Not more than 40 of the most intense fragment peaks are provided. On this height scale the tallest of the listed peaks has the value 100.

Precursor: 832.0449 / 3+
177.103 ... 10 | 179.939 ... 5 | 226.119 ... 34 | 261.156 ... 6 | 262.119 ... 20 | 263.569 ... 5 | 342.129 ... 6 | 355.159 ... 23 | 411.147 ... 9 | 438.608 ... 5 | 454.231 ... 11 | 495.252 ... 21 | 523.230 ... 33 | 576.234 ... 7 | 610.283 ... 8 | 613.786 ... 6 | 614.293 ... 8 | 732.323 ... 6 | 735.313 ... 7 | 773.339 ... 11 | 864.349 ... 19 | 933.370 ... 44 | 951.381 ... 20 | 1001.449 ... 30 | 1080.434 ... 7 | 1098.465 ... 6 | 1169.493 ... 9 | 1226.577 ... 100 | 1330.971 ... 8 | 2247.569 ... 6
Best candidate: [+57.0215]-FGFNPDESFAVPQEVYDAYNK
Assignment confidence: 75%
Competing matches: anything else (prob. 25%)
Precursor neutral mass: 2493.113 Da
Labelled peaks:
* 177.103 = a(1)
* 226.119 = PQ internal
* 261.156 = y(2)
* 262.119 = b(2)
* 342.129 = PDE internal
* 355.159 = PQE internal
* 454.231 = VPQE internal
* 495.252 = y(4)
* 523.230 = b(4)
* 610.283 = y(5)
* 613.786 = y(10)^2
* 614.293 = y(10)^2+i
* 732.323 = PQEVYD internal
* 735.313 = b(6)
* 773.339 = y(6)
* 864.349 = b(7)
* 933.370 = b(8)-H2O
* 951.381 = b(8)
* 1001.449 = y(8)
* 1080.434 = b(9)-H2O
* 1098.465 = b(9)
* 1169.493 = b(10)
* 1226.577 = y(10)

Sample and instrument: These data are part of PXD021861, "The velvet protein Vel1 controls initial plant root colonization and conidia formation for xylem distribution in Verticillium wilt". Species of origin: Verticillium dahliae JR2. Experimental condition: strain: JR2; material: mycelium; medium: potato dextrose medium; time: 72 h growth; extract: GFP-Trap affinity pull-down. The peptides come from proteins digested with trypsin. The mass spectrometer was Q Exactive HF. Fragment m/z values are singly charged equivalents where a charge could be assigned, and as recorded otherwise.